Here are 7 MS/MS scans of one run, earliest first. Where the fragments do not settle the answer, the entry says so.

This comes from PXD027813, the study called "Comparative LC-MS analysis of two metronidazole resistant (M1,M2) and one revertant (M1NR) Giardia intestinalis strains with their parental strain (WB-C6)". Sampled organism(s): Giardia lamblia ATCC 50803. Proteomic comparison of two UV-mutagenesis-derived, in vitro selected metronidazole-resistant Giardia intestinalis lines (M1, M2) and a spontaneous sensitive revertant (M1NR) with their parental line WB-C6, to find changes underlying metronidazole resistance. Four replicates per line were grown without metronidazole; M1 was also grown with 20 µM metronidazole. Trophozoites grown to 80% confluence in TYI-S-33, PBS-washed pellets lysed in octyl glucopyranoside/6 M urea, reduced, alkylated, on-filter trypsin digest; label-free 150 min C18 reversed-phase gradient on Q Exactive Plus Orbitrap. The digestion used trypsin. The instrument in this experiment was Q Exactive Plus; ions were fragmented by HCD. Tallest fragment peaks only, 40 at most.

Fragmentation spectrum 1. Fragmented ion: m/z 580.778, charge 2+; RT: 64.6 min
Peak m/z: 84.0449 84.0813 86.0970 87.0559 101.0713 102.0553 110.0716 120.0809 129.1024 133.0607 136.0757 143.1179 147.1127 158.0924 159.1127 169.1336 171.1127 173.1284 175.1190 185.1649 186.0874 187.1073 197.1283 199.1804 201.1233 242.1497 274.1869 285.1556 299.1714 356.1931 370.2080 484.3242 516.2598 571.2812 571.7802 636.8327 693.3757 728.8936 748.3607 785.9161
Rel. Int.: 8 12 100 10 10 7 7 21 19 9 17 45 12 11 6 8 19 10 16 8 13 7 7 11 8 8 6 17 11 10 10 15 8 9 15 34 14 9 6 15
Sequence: C(cam)GGLVSEFYK picked at isotope +1
ID confidence: very weak
Precursor neutral mass: 1159.541 Da (M+1 peak)
Peak assignments:
m/z 147.11: y1
m/z 129.10: y1-H2O
m/z 571.28: parent-H2O^2+
m/z 84.04: immonium E-H2O
m/z 84.08: immonium K-NH3
m/z 86.10: immonium L/I
m/z 102.06: immonium E
m/z 120.08: immonium F
m/z 136.08: immonium Y
m/z 571.78: parent-H2O^2+ iso1

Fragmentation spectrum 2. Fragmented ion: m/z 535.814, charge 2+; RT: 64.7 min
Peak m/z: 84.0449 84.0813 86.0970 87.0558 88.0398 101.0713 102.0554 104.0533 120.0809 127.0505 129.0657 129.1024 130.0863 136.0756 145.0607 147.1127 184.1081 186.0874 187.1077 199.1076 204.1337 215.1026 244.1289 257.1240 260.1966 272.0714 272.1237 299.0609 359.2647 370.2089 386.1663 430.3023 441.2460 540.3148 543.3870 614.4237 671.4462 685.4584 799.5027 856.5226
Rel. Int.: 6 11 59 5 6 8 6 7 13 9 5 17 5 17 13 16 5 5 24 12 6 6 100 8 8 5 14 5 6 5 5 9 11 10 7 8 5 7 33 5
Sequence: (cam)-DVNAAIAVIK
ID confidence: weak
Other possibilities: D(cam)VNAAIAVIK (very weak)
Same sequence; the site is what is uncertain.
Precursor neutral mass: 1069.613 Da
Peak assignments for the first candidate:
m/z 147.11: y1
m/z 260.20: y2
m/z 359.26: y3
m/z 430.30: y4
m/z 543.39: y5
m/z 614.42: y6
m/z 685.46: y7
m/z 799.50: y8
m/z 272.12: b2
m/z 386.17: b3
m/z 129.10: y1-H2O
m/z 130.09: y1-NH3
m/z 145.06: a1
m/z 244.13: a2
m/z 186.09: int NA
m/z 257.12: int NAA
m/z 370.21: int NAAI
m/z 84.08: immonium K-NH3
m/z 86.10: immonium L/I
m/z 87.06: immonium N
m/z 88.04: immonium D

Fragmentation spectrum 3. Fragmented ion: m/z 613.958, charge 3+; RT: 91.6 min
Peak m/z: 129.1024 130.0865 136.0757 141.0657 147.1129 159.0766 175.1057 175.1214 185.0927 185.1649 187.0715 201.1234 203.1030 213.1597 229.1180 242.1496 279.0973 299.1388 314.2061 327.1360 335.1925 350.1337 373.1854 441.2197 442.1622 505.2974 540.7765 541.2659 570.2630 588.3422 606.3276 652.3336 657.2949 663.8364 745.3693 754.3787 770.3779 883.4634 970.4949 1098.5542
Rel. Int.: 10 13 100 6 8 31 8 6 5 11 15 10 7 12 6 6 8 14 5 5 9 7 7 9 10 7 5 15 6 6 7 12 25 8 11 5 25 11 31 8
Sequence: DAYYDLQSLLSEHER picked at isotope +1
ID confidence: very strong
Matched intensity: 75%
Cleavages seen: 12 of 14
Precursor neutral mass: 1838.852 Da (M+1 peak)
Peak assignments:
m/z 175.12: y1
m/z 441.22: y3
m/z 570.26: y4
m/z 657.29: y5
m/z 770.38: y6
m/z 883.46: y7
m/z 970.49: y8
m/z 1098.55: y9
m/z 606.33: y10^2+
m/z 663.84: y11^2+
m/z 745.37: y12^2+
m/z 187.07: b2
m/z 350.13: b3
m/z 540.78: y9-H2O^2+
m/z 541.27: y9-NH3^2+
m/z 159.08: a2
m/z 201.12: int SL
m/z 229.12: int DL
m/z 242.15: int LQ
m/z 279.10: int YD
m/z 299.14: int YY-CO
m/z 314.21: int SLL
m/z 327.14: int YY
m/z 442.16: int YYD
m/z 136.08: immonium Y

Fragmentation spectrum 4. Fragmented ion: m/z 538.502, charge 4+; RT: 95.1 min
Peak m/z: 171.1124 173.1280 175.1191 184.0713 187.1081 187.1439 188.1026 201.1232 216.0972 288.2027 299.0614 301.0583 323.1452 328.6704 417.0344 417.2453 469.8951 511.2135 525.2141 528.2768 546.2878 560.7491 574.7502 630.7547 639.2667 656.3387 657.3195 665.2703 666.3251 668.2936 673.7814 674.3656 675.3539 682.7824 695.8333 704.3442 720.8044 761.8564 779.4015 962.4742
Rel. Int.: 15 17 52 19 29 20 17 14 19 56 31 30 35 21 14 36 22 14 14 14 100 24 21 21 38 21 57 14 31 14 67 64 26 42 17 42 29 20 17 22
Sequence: NTANDIDPAVVESLQEELR + a calcium ion in place of two protons (+37.947 Da) (site open)
ID confidence: weak
Precursor neutral mass: 2149.979 Da
Peak assignments:
m/z 175.12: y1
m/z 288.20: y2
m/z 417.25: y3
m/z 546.29: y4
m/z 761.86: y13^2+
m/z 216.10: b2
m/z 528.28: y4-H2O
m/z 656.34: y5-H2O
m/z 657.32: y5-NH3
m/z 328.67: y5-H2O^2+
m/z 188.10: a2

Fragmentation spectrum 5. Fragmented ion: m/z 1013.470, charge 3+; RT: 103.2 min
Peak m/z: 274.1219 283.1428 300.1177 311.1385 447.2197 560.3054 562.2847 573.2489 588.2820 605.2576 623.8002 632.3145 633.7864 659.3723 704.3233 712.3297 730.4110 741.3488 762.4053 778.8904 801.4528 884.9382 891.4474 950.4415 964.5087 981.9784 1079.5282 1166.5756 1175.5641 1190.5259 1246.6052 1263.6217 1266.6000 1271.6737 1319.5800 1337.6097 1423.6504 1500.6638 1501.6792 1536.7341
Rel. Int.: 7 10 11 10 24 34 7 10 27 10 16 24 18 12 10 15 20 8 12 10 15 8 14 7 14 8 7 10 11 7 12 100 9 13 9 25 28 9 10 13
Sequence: YPSTSLLETNC(cam)AYLC(cam)PSDYAAVLGNEK picked at isotope +2
ID confidence: very strong
Matched intensity: 72%
Cleavages seen: 14 of 26
Precursor neutral mass: 3037.388 Da (M+2 peak)
Peak assignments:
m/z 447.22: y4
m/z 560.31: y5
m/z 659.37: y6
m/z 730.41: y7
m/z 801.45: y8
m/z 964.51: y9
m/z 1079.53: y10
m/z 1166.58: y11
m/z 1263.62: y12
m/z 632.31: y12^2+
m/z 1423.65: y13
m/z 712.33: y13^2+
m/z 1536.73: y14
m/z 762.41: b7
m/z 891.45: b8
m/z 1337.61: b12
m/z 1500.66: b13
m/z 1246.61: y12-NH3
m/z 623.80: y12-NH3^2+
m/z 1319.58: b12-H2O
m/z 274.12: int LC(cam)
m/z 300.12: int PSD
m/z 605.26: int PSDYAA
m/z 1501.68: b13 iso1

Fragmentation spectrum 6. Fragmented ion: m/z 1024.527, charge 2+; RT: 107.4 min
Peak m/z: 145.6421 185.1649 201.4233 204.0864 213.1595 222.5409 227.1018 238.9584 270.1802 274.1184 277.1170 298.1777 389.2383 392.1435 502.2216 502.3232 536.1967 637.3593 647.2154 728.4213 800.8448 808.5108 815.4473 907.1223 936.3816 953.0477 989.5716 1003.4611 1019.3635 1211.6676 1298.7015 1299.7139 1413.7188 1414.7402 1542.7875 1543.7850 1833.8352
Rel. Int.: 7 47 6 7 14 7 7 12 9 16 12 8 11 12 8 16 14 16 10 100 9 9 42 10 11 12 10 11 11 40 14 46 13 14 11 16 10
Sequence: LVGSFEDSWPLSPELLEK picked at isotope +2
ID confidence: very strong
Matched intensity: 73%
Cleavages seen: 10 of 17
Precursor neutral mass: 2047.039 Da (M+2 peak)
Peak assignments:
m/z 389.24: y3
m/z 502.32: y4
m/z 728.42: y6
m/z 815.45: y7
m/z 1211.67: y10
m/z 1298.70: y11
m/z 1413.72: y12
m/z 1542.79: y13
m/z 213.16: b2
m/z 270.18: b3
m/z 1003.46: b9-H2O
m/z 185.16: a2
m/z 227.10: int PE
m/z 274.12: int SW
m/z 277.12: int FE
m/z 298.18: int PLS
m/z 392.14: int FED
m/z 637.36: int PLSPEL
m/z 1299.71: y11 iso1
m/z 1543.79: y13 iso1

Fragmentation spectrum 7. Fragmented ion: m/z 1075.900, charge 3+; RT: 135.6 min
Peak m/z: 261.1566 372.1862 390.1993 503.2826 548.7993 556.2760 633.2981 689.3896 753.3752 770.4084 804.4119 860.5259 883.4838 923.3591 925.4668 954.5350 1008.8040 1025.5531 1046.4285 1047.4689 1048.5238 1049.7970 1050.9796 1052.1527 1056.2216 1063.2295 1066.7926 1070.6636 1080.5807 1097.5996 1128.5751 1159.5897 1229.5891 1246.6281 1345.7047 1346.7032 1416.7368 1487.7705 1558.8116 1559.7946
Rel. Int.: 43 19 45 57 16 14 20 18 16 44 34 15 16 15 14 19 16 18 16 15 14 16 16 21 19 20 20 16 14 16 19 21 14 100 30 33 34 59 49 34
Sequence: QAQLTEVLAAANLDGAVAAAVSNQLDSVLENK picked at isotope +2
ID confidence: strong
Matched intensity: 65%
Cleavages seen: 15 of 31
Precursor neutral mass: 3224.678 Da (M+2 peak)
Peak assignments:
m/z 261.16: y2
m/z 390.20: y3
m/z 503.28: y4
m/z 689.39: y6
m/z 804.41: y7
m/z 1159.59: y10
m/z 1246.63: y11
m/z 1345.70: y12
m/z 1416.74: y13
m/z 1487.77: y14
m/z 1558.81: y15
m/z 770.41: b7
m/z 883.48: b8
m/z 954.54: b9
m/z 1025.55: b10
m/z 372.19: y3-H2O
m/z 1229.59: y11-NH3
m/z 753.38: b7-NH3
m/z 1346.70: y12 iso1